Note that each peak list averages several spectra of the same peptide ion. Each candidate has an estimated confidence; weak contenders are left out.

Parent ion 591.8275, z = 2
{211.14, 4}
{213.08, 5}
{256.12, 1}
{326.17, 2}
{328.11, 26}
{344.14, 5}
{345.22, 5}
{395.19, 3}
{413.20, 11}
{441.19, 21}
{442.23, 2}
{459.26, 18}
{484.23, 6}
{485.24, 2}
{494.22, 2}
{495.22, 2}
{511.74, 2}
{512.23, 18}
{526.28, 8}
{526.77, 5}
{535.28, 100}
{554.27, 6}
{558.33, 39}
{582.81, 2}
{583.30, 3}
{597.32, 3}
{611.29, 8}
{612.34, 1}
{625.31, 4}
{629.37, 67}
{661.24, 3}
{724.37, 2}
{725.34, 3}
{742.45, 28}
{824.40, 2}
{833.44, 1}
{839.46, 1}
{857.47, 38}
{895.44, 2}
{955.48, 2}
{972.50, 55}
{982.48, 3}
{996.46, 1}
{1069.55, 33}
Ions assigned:
| m/z | ion |
|---|---|
| 211.14 | b2 |
| 213.08 | internal-PD |
| 326.17 | b3 |
| 328.11 | internal-PDD |
| 344.14 | internal-DDL |
| 345.22 | y3 |
| 413.20 | a4 |
| 441.19 | b4 |
| 442.23 | y4-NH3 |
| 459.26 | y4 |
| 512.23 | internal-PDDLA |
| 526.28 | y10-H2O++ |
| 526.77 | y10-NH3++ |
| 535.28 | y10++ |
| 554.27 | b5 |
| 558.33 | y5 |
| 582.81 | precursor-H2O++ |
| 583.30 | precursor-NH3++ |
| 597.32 | a6 |
| 611.29 | internal-PDDLAV |
| 612.34 | y6-NH3 |
| 625.31 | b6 |
| 629.37 | y6 |
| 724.37 | b7 |
| 742.45 | y7 |
| 839.46 | y8-H2O |
| 857.47 | y8 |
| 972.50 | y9 |
| 1069.55 | y10 |
Match: IPDDLAVNVAR
Confidence: 0.99
Modified residues: none
Chemical formula: C51H87N15O17
Intensity explained: 94%

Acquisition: The biological material was derived from Zea mays. Method used for fragmentation: CID.